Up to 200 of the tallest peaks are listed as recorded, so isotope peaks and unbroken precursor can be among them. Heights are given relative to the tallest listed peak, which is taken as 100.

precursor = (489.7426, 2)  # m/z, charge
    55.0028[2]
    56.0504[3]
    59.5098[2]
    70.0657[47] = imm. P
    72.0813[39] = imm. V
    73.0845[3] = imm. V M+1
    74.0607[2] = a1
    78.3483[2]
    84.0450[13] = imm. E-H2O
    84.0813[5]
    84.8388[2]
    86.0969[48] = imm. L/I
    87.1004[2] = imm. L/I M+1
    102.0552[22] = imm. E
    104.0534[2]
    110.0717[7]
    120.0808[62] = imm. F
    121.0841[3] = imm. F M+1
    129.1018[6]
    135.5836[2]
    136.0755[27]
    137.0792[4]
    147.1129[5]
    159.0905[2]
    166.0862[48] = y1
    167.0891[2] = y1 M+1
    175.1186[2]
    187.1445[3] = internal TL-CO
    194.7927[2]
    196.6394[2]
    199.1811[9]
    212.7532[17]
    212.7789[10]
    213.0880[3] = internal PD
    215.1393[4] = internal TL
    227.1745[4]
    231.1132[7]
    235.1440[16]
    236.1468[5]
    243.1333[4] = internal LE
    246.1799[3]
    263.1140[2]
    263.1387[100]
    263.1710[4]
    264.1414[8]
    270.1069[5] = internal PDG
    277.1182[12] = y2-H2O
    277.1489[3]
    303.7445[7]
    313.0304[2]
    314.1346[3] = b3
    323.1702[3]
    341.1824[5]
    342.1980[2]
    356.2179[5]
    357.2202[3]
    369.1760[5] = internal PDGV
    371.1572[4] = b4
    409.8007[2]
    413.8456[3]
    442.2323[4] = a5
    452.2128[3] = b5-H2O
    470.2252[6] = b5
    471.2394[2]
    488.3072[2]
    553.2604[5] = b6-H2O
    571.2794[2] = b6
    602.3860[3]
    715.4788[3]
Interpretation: TPDGVTLEF
How sure: firm, 98%
Precursor mass error: +0.1 ppm | Explained intensity: 54% | Bond coverage: 5 of 8 | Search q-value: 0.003 | From protein: Lactoylglutathione lyase-like protein (FTRO_0013530, A0A3F3GZ87) | Location: 115-123 | Organism: Fructobacillus tropaeoli | Measured neutral mass: 977.471 Da | Peptide ends: one end was not made by the enzyme | Stretches of unproven order: T1-D3, L7-E8

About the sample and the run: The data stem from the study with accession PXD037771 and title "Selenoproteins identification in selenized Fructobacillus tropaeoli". Material from Fructobacillus tropaeoli was analysed. Sample conditions: strain: CRL 2034; material: cell-free extract; medium: MRSf; time: 24 h growth; extract: size-exclusion chromatography selenium peak fraction, trypsin digest. The digesting enzyme was trypsin. Setup: Q Exactive HF, HCD.